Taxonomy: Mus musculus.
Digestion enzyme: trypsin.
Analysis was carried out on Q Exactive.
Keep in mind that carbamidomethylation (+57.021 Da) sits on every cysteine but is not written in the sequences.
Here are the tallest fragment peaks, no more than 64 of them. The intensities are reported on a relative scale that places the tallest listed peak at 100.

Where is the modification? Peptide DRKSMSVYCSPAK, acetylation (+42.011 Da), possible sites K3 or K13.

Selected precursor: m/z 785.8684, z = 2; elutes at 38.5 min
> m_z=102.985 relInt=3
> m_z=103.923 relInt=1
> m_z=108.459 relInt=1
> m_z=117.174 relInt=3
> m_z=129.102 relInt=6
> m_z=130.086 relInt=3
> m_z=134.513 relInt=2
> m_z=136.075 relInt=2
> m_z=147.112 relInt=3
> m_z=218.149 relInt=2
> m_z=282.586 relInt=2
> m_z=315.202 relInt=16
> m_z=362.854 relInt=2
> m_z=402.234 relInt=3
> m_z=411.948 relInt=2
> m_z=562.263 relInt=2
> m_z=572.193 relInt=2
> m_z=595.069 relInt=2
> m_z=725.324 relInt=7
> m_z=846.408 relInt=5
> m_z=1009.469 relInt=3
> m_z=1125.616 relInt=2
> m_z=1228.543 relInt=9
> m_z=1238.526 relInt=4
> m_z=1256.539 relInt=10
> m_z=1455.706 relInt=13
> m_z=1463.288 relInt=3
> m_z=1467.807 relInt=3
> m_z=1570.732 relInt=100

DRK[+42.0106]SMSVYCSPAK, with K3 as the site. Putting the modification on K3 matches y3 at 315.202, y6 at 725.324 and b10 at 1256.539; putting it on K13 does not.

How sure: high
Annotated peaks: 129.102 y1-18, 130.086 y1-17, 136.075 imm(Y), 147.112 y1, 218.149 y2, 315.202 y3, 402.234 y4, 562.263 y5, 725.324 y6, 846.408 b7, 1009.469 b8, 1228.543 a10, 1238.526 b10-18, 1256.539 b10, 1455.706 y12, 1570.732 parent